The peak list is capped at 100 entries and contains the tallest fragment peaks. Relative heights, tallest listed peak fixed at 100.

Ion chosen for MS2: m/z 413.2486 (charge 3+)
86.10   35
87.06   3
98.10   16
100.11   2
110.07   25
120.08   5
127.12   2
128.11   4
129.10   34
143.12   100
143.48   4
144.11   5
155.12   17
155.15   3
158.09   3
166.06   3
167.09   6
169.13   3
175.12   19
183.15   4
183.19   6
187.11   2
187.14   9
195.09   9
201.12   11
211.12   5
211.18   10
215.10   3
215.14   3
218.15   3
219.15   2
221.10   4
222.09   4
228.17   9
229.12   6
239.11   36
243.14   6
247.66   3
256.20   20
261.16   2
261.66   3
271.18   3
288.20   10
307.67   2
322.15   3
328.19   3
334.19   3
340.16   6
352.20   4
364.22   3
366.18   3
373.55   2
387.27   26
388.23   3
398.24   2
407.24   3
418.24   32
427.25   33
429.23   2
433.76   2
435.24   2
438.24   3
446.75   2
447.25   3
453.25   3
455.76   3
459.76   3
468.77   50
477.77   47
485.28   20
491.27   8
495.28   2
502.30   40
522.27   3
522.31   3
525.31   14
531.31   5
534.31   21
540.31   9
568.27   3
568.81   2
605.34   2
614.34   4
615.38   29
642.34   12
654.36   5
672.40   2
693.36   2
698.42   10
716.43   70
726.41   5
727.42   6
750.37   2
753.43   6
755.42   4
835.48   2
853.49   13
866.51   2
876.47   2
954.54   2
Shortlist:
1. [Carbamidomethyl]-LITHTLDVIR (0.85)
2. another sequence or form (0.15)
Molecular formula: C55H96N16O16 | Monoisotopic mass: 1236.7190 Da | Explained intensity: 70% | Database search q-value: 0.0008 | Neutral mass: 1236.724 Da
Ions assigned: 175.12: y1, 288.20: y2, 387.27: y3, 502.30: y4, 615.38: y5, 716.43: y6, 853.49: y7, 427.25: y7^2, 954.54: y8, 477.77: y8^2, 534.31: y9^2, 522.31: b4, 261.66: b4^2, 158.09: y1-NH3, 271.18: y2-NH3, 698.42: y6-H2O, 835.48: y7-H2O, 418.24: y7-H2O^2, 468.77: y8-H2O^2, 525.31: y9-H2O^2, 605.34: b5-H2O, 143.12: a1, 256.20: a2, 407.24: parent-H2O^3, 187.11: DV-CO internal, 187.14: IT-CO internal, 201.12: LD-CO internal, 211.12: TH-CO internal, 215.10: DV internal, 215.14: IT internal, 221.10: TH-H2O internal, 229.12: LD internal, 239.11: TH internal, 322.15: THT-H2O internal, 328.19: LDV internal, 334.19: ITH-H2O internal, 340.16: THT internal, 352.20: ITH internal, 429.23: TLDV internal, 453.25: ITHT internal, 86.10: Imm-L/I, 110.07: Imm-H

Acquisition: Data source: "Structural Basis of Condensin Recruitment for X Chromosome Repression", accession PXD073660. Sample organism: Caenorhabditis elegans. Conditions of this sample: treatment: BS3 cross-linking; dose: 0.5 mM BS3; extract: in-gel trypsin digest of cross-linked bands. Protease for the digest: trypsin. Instrument = Orbitrap Ascend.